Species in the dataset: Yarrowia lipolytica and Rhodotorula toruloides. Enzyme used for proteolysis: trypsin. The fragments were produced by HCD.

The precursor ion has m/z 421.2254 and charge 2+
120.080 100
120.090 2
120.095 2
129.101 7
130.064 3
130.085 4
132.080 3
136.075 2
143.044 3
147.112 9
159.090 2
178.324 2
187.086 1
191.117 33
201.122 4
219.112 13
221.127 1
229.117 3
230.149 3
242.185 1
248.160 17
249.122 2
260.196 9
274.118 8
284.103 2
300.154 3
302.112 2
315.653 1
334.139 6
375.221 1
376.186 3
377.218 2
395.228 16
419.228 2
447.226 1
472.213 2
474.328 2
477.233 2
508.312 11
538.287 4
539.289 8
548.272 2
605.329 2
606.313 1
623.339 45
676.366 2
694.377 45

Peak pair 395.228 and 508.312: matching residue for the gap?
gap=113.084; residue=leucine or isoleucine (L/I); residue mass=113.084

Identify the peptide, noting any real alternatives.
FADIFTK
Probability: 0.99

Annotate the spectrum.
120.080 immonium F, 129.101 y1-H2O, 130.085 y1-NH3, 147.112 y1, 191.117 a2, 201.122 int DI-CO, 219.112 b2, 221.127 int FT-CO, 229.117 int DI, 230.149 y2-H2O, 248.160 y2, 249.122 int FT, 300.154 int ADI, 334.139 b3, 376.186 int DIF, 377.218 y3-H2O, 395.228 y3, 419.228 a4, 447.226 b4, 477.233 int DIFT, 508.312 y4, 605.329 y5-H2O, 606.313 y5-NH3, 623.339 y5, 676.366 y6-H2O, 694.377 y6

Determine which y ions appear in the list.
y1, y2, y3, y4, y5 and y6.

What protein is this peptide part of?
DNA ligase (RHTO0S_22e01618g, A0A061BGB5, Rhodotorula toruloides), residues 225 to 231 (not unique: other genes encoding it, 1).

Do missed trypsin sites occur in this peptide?
No, none.